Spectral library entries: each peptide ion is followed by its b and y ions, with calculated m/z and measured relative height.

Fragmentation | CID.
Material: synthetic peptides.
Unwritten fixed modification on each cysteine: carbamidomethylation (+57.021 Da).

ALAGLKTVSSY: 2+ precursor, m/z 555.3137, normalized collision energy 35
[182.081,24] [y1] [185.128,18] [b2] [256.166,12] [b3] [269.113,24] [y2] [313.187,12] [b4] [356.145,29] [y3] [399.224,12] [y7++] [426.271,41] [b5]
[427.735,18] [y8++] [455.214,24] [y4] [463.253,35] [y9++] [464.777,100] [b10++] [519.795,18] [y10++] [655.414,12] [b7] [684.356,41] [y6] [754.482,88] [b8]
[797.440,12] [y7] [841.514,41] [b9] [854.462,35] [y8] [925.499,59] [y9] [928.546,41] [b10]

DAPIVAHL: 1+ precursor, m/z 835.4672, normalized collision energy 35
[269.161,31] [y2] [284.124,2] [b3] [340.198,29] [y3] [397.208,9] [b4] [439.266,24] [y4] [496.277,18] [b5] [552.350,2] [y5] [567.314,32] [b6]
[649.403,73] [y6] [704.373,100] [b7] [720.440,83] [y7]

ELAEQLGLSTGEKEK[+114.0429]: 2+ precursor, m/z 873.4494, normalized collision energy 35
[261.156,5] [y1] [314.171,3] [b3] [390.198,5] [y2] [443.214,3] [b4] [446.722,1] [y7++] [503.264,2] [y8++] [518.293,22] [y3] [571.272,7] [b5]
[588.317,2] [y10++] [647.336,7] [y4] [652.346,5] [y11++] [684.356,13] [b6] [704.357,35] [y5] [716.868,21] [y12++] [741.378,10] [b7] [743.375,11] [b14++]
[752.386,25] [y13++] [805.405,39] [y6] [808.928,8] [y14++] [854.462,26] [b8] [892.437,78] [y7] [941.494,7] [b9] [1005.521,21] [y8] [1042.542,4] [b10]
[1062.543,100] [y9] [1099.563,3] [b11] [1175.627,29] [y10] [1228.606,7] [b12] [1303.685,8] [y11] [1356.701,5] [b13] [1432.728,5] [y12] [1485.743,19] [b14]
[1503.765,4] [y13]

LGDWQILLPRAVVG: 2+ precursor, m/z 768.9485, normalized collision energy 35
[472.219,2] [b4] [501.314,2] [y5] [596.846,1] [b10++] [598.367,100] [y6] [600.278,8] [b5] [626.382,3] [y11++] [632.364,12] [b11++] [681.898,36] [b12++]
[683.896,1] [y12++] [711.451,37] [y7] [712.406,11] [y13++] [713.362,19] [b6] [731.432,37] [b13++] [824.535,30] [y8] [826.446,28] [b7] [937.619,12] [y9]
[939.530,56] [b8] [1036.583,2] [b9] [1065.678,5] [y10] [1192.684,1] [b10] [1263.721,1] [b11] [1362.789,2] [b12]

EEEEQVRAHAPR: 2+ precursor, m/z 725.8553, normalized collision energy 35
[259.092,5] [b2] [272.172,16] [y2] [343.209,11] [y3] [403.741,1] [y7++] [450.707,4] [b7++] [467.770,32] [y8++] [480.268,18] [y4] [486.225,3] [b8++]
[532.291,62] [y9++] [551.305,36] [y5] [554.755,3] [b9++] [596.813,100] [y10++] [645.236,3] [b5] [661.334,100] [y11++] [707.406,93] [y6] [744.305,3] [b6]
[806.474,4] [y7] [900.406,18] [b7] [971.443,7] [b8] [1063.576,1] [y9] [1108.502,14] [b9] [1179.539,27] [b10] [1276.592,14] [b11]

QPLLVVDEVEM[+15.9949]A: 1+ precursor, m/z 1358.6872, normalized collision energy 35
[452.287,6] [b4] [551.355,17] [b5] [650.424,21] [b6] [709.271,2] [y6] [765.451,18] [b7] [808.339,12] [y7] [894.493,50] [b8] [907.408,7] [y8]
[993.562,89] [b9] [1020.492,6] [y9] [1122.604,60] [b10] [1230.629,11] [y11] [1269.640,100] [b11]

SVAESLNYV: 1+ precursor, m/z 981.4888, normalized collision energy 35
[387.187,1] [b4] [474.219,2] [b5] [508.277,2] [y4] [587.304,8] [b6] [595.309,6] [y5] [701.346,15] [b7] [724.351,7] [y6] [795.388,13] [y7]
[864.410,100] [b8]

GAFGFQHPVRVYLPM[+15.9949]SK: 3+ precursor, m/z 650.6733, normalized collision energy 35
[276.134,1] [b3] [333.156,3] [b4] [478.233,6] [y4] [480.224,4] [b5] [505.279,3] [y8++] [549.286,5] [b10++] [591.317,3] [y5] [598.820,4] [b11++]
[603.339,30] [y10++] [608.283,100] [b6] [671.869,18] [y11++] [680.352,3] [b12++] [735.898,23] [y12++] [736.893,8] [b13++] [745.342,12] [b7] [754.380,3] [y6]
[809.432,26] [y13++] [837.943,70] [y14++] [853.449,2] [y7] [858.938,4] [b15++] [902.454,3] [b16++] [911.477,25] [y15++] [941.463,1] [b9] [1205.671,1] [y10]

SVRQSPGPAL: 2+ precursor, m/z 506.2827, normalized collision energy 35
[187.108,2] [b2] [300.192,8] [y3] [328.180,2] [b6++] [343.209,4] [b3] [357.213,3] [y4] [405.217,9] [b8++] [413.233,2] [y8++] [440.735,100] [b9++]
[454.266,40] [y5] [462.767,4] [y9++] [471.267,5] [b4] [541.298,4] [y6] [558.299,36] [b5] [655.352,1] [b6] [669.357,2] [y7] [712.374,11] [b7]
[809.426,1] [b8] [825.458,7] [y8] [880.464,3] [b9]